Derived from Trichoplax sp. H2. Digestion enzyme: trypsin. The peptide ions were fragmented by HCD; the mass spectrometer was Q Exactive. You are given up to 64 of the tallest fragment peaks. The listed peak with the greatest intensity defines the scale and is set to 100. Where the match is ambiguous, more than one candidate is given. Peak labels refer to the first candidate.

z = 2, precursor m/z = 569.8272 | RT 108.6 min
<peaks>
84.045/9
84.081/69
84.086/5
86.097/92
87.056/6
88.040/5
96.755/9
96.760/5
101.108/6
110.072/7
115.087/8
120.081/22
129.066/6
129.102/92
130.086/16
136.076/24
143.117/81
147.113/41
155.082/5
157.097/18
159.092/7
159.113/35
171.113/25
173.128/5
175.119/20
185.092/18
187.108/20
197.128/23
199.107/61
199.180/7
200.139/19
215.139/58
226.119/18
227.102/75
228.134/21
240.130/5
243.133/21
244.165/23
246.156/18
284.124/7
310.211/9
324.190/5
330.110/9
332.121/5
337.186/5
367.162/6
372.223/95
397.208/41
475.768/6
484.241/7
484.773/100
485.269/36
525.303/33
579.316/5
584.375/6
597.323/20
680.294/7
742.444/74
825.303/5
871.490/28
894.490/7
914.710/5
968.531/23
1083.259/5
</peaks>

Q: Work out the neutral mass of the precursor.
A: From (m/z − 1.00728) × 2 we get 1137.640 Da.

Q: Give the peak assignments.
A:
* 147.11 = y1
* 372.22 = y3
* 584.38 = y5
* 742.44 = y7
* 871.49 = y8
* 968.53 = y9
* 484.77 = y9++
* 171.11 = b2
* 397.21 = b4
* 129.10 = y1-H2O
* 130.09 = y1-NH3
* 475.77 = y9-H2O++
* 525.30 = y10-H2O++
* 143.12 = a2
* 197.13 = int VP
* 199.11 = int PE-CO
* 226.12 = int PQ
* 227.10 = int PE
* 284.12 = int PEG
* 310.21 = int VLP
* 484.24 = int PEGTV
* 597.32 = int PEGTVL
* 84.05 = imm(E-H2O)
* 84.08 = imm(K-NH3)
* 86.10 = imm(L/I)
* 101.11 = imm(K)

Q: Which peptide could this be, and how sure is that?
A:
  AVPEGTVLPQK - very high

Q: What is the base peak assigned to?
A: Assignment for m/z 484.773: y9++, i.e. the last 9 residues (PEGTVLPQK), charge 2+.

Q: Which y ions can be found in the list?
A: y1, y3, y5, y7, y8 and y9.